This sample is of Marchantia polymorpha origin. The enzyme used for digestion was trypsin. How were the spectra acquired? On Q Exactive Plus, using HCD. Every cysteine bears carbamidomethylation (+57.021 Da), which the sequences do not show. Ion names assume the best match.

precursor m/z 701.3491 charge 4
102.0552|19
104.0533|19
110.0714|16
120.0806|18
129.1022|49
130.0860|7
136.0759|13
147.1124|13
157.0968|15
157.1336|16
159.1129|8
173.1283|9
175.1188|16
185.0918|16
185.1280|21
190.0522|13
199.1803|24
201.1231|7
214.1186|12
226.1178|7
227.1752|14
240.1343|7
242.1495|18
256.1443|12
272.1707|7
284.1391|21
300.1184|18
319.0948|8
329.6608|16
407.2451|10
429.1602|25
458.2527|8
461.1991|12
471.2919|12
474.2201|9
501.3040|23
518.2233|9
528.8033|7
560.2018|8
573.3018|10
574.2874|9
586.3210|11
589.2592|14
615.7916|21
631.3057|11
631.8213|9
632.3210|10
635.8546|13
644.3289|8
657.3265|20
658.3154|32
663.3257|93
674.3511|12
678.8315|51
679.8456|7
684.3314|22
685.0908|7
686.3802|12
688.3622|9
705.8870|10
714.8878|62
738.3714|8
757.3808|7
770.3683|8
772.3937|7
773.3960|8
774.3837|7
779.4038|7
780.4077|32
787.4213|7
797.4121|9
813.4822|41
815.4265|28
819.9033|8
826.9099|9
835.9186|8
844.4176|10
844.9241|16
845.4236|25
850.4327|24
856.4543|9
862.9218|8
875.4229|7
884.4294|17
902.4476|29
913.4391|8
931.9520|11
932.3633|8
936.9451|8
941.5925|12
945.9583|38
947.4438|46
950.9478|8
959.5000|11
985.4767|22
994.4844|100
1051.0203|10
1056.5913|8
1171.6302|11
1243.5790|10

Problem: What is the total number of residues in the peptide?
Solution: Number of residues: 27.

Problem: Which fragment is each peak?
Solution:
147.1124: y1 +K
159.1129: y3 2+ +GL
501.3040: y5 +PS
813.4822: y8 +PSK
407.2451: y8 2+
471.2919: y9 2+ +K
528.8033: y10 2+ +D
1171.6302: y11 +D
586.3210: y11 2+
635.8546: y12 2+ +V
686.3802: y13 2+ +T
714.8878: y14 2+ +G
780.4077: y15 2+ +M
844.9241: y16 2+ +E
902.4476: y17 2+ +D
945.9583: y18 2+ +S
994.4844: y19 2+ +P
663.3257: y19 3+
1051.0203: y20 2+ +I
185.1280: b2 +IA
242.1495: b3 +G
573.3018: b6 +PSF
815.4265: b8 +EI
1243.5790: b12
129.1022: y1-H2O
130.0860: y1-NH3
705.8870: y14-H2O 2+
835.9186: y16-H2O 2+
936.9451: y18-H2O 2+
985.4767: y19-H2O 2+
684.3314: b7-H2O
797.4121: b8-H2O
157.1336: a2
157.0968: internal PS-CO
173.1283: internal TV-CO
185.0918: internal PS
201.1231: internal TV
226.1178: internal AGP
300.1184: internal PSD
429.1602: internal PSDE
461.1991: internal PSFE
560.2018: internal PSDEM
574.2874: internal PSFEI
102.0552: Imm-E
104.0533: Imm-M
120.0806: Imm-F
845.4236: y16 2+ M+1

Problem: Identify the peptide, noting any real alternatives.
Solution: IAGPSFEIPSDEMGTVDDKPSKPSGLK
Confidence in the match: 99%

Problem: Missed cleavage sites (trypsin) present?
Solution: Count: 0.

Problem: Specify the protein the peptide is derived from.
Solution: Complex 1 LYR protein domain-containing protein (AXG93_2779s1100, A0A176W4V0), residues 94 to 120.